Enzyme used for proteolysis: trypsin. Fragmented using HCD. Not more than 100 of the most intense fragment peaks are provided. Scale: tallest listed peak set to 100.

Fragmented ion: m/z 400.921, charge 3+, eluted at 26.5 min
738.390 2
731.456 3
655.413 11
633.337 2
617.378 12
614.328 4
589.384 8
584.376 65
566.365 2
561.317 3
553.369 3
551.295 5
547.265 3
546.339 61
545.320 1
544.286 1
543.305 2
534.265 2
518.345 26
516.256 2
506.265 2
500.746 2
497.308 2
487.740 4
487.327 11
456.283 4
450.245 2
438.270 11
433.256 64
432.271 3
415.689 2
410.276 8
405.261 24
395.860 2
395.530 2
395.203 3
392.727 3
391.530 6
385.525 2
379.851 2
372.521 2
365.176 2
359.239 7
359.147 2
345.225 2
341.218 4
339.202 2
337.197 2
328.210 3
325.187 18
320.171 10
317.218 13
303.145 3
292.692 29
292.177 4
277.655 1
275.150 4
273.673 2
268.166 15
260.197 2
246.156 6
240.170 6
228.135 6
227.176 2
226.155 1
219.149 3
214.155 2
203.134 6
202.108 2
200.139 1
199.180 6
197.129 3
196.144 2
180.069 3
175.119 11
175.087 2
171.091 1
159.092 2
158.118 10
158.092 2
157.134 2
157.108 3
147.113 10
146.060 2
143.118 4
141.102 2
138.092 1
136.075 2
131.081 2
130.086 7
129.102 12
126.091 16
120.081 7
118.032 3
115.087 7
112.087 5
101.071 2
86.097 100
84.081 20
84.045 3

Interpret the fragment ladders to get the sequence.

The precursor sits at m/z 400.921 with charge 3+, so the neutral mass is 1199.741 Da.

y ladder (C-terminus first), start = water + proton (19.018):
y1 147.113: +128.095 = K
y2 260.197: +113.084 = L/I
y3 317.218: +57.021 = G
y ion 487.327: +170.109 = a gap that fits A + V, or G + L/I (order open)
y ion 584.376: +97.049 = P
y ion 655.413: +71.037 = A
The gap from the last y ion to the whole peptide (MH+) is 545.34, which corresponds to unidentified residues

Take a proton (1.007) as the start and read the b series from the N-terminus:
b2 320.171: +319.164 = a gap that fits R + Y (order open)
b3 433.256: +113.085 = L/I
b4 546.339: +113.083 = L/I
b5 617.378: +71.039 = A

Together the steps give <319.164>LLAP<170.109>GLK, with each open stretch written as its mass. L = Leu or Ile.

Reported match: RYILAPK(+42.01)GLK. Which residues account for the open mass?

319.164 Da is RY, whose residues add up to 319.164.
170.109 Da is K(+42.01), whose residues add up to 170.106.
Its calculated mass is 1199.739 Da, and the precursor gives 1199.741.

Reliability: probable, 90%
Peak annotations: 84.081: immonium K-NH3; 86.097: immonium L/I; 112.087: immonium R-NH3; 126.091: immonium K(ac)-NH3; 129.102: y1-H2O+; 130.086: y1-NH3+; 136.075: immonium Y; 143.118: immonium K(ac); 147.113: y1+; 199.180: internal-IL-CO; 200.139: internal-K(+42.01)G-CO; 227.176: internal-IL; 228.135: internal-K(+42.01)G; 240.170: internal-PK(+42.01)-CO; 260.197: y2+; 268.166: internal-PK(+42.01); 273.673: b4++; 292.177: a2+; 292.692: y5++; 303.145: b2-NH3+; 317.218: y3+; 320.171: b2+; 325.187: internal-PK(+42.01)G; 328.210: y6++; 339.202: internal-APK(+42.01); 341.218: internal-K(+42.01)GL; 405.261: a3+; 433.256: b3+; 438.270: internal-PK(+42.01)GL; 487.327: y4+; 518.345: a4+; 546.339: b4+; 584.376: y5+; 589.384: a5+; 617.378: b5+; 655.413: y6+